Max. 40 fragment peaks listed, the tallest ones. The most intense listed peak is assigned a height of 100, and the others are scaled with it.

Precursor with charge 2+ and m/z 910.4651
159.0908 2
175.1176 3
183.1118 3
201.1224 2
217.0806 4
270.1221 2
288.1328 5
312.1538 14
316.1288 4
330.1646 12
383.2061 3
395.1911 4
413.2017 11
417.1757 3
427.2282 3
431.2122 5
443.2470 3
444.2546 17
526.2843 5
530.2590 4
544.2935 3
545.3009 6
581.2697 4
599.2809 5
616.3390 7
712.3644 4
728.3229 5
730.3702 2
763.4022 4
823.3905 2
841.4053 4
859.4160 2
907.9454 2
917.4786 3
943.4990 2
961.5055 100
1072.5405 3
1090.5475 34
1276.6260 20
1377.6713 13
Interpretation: ISELTWEPTFATPATR 0.99
PTMs: none | Formula: C83H126N20O26 | Precursor mass error: +0.2 ppm | Explained intensity: 88% | Backbone bonds with an ion: 11 of 15 | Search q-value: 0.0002 | Source protein: Propane 2-monooxygenase, hydroxylase component large subunit (mimA, A0QTU8) | Neutral mass: 1818.916 Da | Order taken from the database: I1-S2, P8-T9, P13-T15
Annotated peaks: {"159.0908": "imm(W)", "175.1176": "y1", "183.1118": "b2-H2O", "201.1224": "b2", "217.0806": "internal SE", "270.1221": "internal TW-H2O", "288.1328": "internal TW", "312.1538": "b3-H2O", "316.1288": "internal WE", "330.1646": "b3", "417.1757": "internal TWE", "427.2282": "y4-NH3", "431.2122": "internal SELT", "443.2470": "b4", "444.2546": "y4", "526.2843": "b5-H2O", "530.2590": "internal ELTW", "544.2935": "b5", "545.3009": "y5", "616.3390": "y6", "712.3644": "b6-H2O", "730.3702": "b6", "763.4022": "y7", "841.4053": "b7-H2O", "859.4160": "b7", "943.4990": "y9-H2O", "961.5055": "y9", "1072.5405": "y10-H2O", "1090.5475": "y10", "1276.6260": "y11", "1377.6713": "y12"}

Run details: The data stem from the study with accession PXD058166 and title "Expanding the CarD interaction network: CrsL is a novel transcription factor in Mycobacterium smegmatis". Sampled organism(s): Mycolicibacterium smegmatis. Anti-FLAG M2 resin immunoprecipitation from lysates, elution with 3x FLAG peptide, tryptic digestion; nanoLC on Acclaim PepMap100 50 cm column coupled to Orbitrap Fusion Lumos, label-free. Recorded for this sample: material: cells; genotype: CarD-FLAG; treatment: anhydrotetracycline induction; dose: 1 ng/mL anhydrotetracycline; time: stationary phase (24 h); medium: Middlebrook 7H9 with 0.2% glycerol and 0.05% Tween 80; extract: anti-FLAG immunoprecipitation eluate. Enzyme: trypsin. MS2 spectra: HCD, acquired on Orbitrap Fusion Lumos.